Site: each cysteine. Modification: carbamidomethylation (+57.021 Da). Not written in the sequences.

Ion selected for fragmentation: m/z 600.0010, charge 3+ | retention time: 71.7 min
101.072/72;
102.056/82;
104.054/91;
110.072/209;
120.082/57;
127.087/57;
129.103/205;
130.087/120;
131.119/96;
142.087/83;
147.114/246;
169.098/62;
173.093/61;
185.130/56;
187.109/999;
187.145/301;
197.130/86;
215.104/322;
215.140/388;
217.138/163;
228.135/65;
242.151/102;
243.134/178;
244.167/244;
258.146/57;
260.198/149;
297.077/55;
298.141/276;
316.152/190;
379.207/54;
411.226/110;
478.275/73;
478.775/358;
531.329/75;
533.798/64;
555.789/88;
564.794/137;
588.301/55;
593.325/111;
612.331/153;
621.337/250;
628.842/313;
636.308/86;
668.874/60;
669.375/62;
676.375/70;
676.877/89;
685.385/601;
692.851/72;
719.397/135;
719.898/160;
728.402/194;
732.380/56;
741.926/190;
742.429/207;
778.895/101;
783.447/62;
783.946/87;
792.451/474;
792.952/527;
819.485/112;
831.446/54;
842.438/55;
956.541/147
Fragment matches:
- y1+, 147.114
- y4+, 531.329
- y10++, 593.325
- y11++, 628.842
- y12++, 685.385
- y13++, 741.926
- y14++, 792.451
- b2+, 215.104
- b3+, 316.152
- y1-H2O+, 129.103
- y1-NH3+, 130.087
- y12-H2O++, 676.375
- y12-NH3++, 676.877
- y14-H2O++, 783.447
- b3-H2O+, 298.141
- b4-H2O+, 411.226
- a2+, 187.109
- internal-AT, 173.093
- internal-LA, 185.130
- internal-TI-CO, 187.145
- internal-TI-H2O, 197.130
- internal-TI, 215.140
- y13++ M+1, 742.429
- y14-H2O++ M+1, 783.946
- y14++ M+1, 792.952
Proposed sequence: DVTILAATNRPDRIDK
How sure: 0.90
Modifications: none; Formula: C76H132N24O26; Calculated monoisotopic mass: 1796.9745 Da; Precursor mass error: +3.7 ppm; Share of listed intensity explained: 59%; From protein: ATPase family gene 2 protein homolog A (AFG2A, Q8NB90); Protein positions: 765-780; Organism: Homo sapiens

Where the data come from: The origin of the sample is Homo sapiens. Sample conditions: method: Q Exactive, LC-MS/MS. Proteins were subjected to digestion with trypsin. Fragmentation method: HCD.